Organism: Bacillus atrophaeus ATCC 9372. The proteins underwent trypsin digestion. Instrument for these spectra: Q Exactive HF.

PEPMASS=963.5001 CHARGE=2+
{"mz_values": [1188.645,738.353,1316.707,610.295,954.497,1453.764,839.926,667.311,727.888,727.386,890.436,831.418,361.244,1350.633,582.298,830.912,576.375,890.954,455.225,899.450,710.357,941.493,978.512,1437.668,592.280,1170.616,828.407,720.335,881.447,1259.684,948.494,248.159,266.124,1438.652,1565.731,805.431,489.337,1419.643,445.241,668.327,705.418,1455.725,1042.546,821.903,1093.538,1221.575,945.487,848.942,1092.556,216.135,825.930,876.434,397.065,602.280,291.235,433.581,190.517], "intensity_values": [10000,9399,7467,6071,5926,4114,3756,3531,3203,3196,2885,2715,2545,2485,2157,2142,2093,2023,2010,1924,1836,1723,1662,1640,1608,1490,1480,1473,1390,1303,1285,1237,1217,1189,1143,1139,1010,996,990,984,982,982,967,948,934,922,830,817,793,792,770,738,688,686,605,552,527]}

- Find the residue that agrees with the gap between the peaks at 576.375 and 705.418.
  The distance between the peaks is 129.043, which fits the residue mass of glutamate (E), 129.043.

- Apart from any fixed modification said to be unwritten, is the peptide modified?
  No, nothing to report.

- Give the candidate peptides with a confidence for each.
  AGTSGVHGAPLGSEESKLTK
Match confidence: confident, 99%
Not ruled out: -

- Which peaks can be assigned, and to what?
  1188.645 is y11; 738.353 is b9; 1316.707 is y13; 610.295 is b7; 954.497 is precursor-H2O^2; 1453.764 is y14; 839.926 is b18^2; 667.311 is b8; 727.888 is y14^2 iso1; 727.386 is y14^2; 890.436 is b19^2; 831.418 is b18-NH3^2; 361.244 is y3; 1350.633 is b15; 582.298 is a7; 830.912 is b18-H2O^2; 576.375 is y5; 890.954 is y18-NH3^2; 455.225 is b6-H2O; 710.357 is a9; 978.512 is y9; 1437.668 is b16; 592.280 is b7-H2O; 1170.616 is y11-H2O; 720.335 is b9-H2O; 881.447 is b19-H2O^2; 1259.684 is y12; 948.494 is b11; 248.159 is y2; 266.124 is HGA internal; 1565.731 is b17; 805.431 is y16^2; 489.337 is y4; 1419.643 is b16-H2O; 705.418 is y6; 1221.575 is b14; 848.942 is y17^2; 1092.556 is b13; 216.135 is SK internal; 602.280 is b14-H2O^2